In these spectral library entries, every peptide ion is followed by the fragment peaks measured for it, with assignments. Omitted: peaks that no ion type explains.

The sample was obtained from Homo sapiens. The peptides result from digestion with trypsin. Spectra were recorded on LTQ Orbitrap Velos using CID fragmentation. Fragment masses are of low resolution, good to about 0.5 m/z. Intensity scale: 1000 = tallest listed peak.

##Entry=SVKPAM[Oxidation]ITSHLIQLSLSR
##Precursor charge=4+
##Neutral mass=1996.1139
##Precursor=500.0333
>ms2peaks
(262.0 51) y2
(375.4 221) y3
(422.9 82) b8^2
(444.3 109) y4-18
(462.3 453) y4
(475.2 247) b13^3
(575.3 341) y5
(576.5 102) y5 M+1
(591.8 93) b11^2
(604.7 760) y16^3
(627.9 115) y11^2
(630.5 51) b6
(648.0 490) b12^2
(685.3 111) y6-18
(712.2 1000) b13^2
(768.5 224) b14^2
Certainty: very high, 99%

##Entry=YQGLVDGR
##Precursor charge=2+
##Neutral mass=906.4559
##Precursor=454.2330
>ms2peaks
(232.1 77) y2
(275.0 161) b2-17
(292.0 309) b2
(331.1 28) b3-18
(347.1 86) y3
(445.3 462) parent-18^2
(544.3 33) b5-17
(559.3 35) y5
(616.3 1000) y6
(617.4 301) y6 M+1
Certainty: very high, 99%

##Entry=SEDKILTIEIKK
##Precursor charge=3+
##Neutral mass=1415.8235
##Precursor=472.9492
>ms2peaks
(217.0 114) b2
(366.3 210) y6^2
(385.4 136) b7-18^2
(388.3 367) y3
(422.9 142) y7^2
(460.4 119) b4
(467.0 463) parent-18^3
(517.4 900) y4
(518.3 261) y4 M+1
(543.5 349) y9^2
(573.3 249) b5
(601.1 1000) y10^2
(630.5 355) y5
(686.4 318) b6
(687.6 98) b6 M+1
(731.5 432) y6
(787.5 354) b7
(788.6 97) b7 M+1
(900.6 99) b8
Certainty: very high, 99%